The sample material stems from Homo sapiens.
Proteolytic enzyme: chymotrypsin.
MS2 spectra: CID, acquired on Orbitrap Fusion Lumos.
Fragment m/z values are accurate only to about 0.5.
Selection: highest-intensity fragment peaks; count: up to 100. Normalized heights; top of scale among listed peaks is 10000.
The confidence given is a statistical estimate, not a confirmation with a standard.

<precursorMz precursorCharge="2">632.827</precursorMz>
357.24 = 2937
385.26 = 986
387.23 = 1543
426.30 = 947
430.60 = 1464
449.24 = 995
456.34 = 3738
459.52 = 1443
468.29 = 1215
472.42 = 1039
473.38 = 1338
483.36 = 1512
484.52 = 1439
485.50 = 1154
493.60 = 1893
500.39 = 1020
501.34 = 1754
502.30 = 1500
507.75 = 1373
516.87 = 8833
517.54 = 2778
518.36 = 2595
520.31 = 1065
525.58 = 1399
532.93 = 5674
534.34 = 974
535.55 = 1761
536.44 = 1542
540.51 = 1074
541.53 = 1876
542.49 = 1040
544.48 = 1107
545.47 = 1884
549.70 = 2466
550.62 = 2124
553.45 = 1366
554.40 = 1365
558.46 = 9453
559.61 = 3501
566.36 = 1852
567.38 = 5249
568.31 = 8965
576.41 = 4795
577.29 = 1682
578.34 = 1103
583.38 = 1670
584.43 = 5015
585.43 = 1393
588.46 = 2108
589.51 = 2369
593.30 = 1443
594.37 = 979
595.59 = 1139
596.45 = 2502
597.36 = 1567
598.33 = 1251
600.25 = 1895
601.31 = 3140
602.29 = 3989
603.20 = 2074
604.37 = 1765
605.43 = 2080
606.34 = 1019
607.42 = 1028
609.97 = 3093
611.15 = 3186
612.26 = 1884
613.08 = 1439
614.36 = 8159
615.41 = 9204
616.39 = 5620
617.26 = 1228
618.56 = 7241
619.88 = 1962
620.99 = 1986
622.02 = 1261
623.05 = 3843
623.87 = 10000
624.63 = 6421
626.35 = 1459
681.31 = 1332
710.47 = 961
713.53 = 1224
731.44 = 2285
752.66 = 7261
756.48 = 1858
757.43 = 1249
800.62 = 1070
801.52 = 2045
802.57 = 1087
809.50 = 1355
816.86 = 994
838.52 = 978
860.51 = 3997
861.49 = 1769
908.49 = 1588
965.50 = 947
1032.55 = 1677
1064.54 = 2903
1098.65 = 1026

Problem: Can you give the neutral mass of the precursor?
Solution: 1263.639 Da = 2 × (m/z − 1.00728).

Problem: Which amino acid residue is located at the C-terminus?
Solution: L/I (leucine or isoleucine).

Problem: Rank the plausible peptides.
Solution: {"RAEVKFEGDTL": "99%"}

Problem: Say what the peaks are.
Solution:
| m/z | ion |
|---|---|
| 357.24 | b3 |
| 456.34 | b4 |
| 534.34 | y5 |
| 566.36 | b5-H2O |
| 567.38 | b10++ or b5-NH3 |
| 584.43 | b5 |
| 585.43 | b5 13C |
| 623.87 | precursor-H2O++ |
| 681.31 | y6 |
| 713.53 | b6-H2O |
| 731.44 | b6 |
| 809.50 | y7 |
| 860.51 | b7 |
| 861.49 | b7 13C |
| 908.49 | y8 |
| 1032.55 | b9 |

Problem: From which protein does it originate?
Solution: Green fluorescent protein (GFP, P42212, Aequorea victoria), residues 109 to 119.

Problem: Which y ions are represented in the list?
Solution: y5, y6, y7 and y8.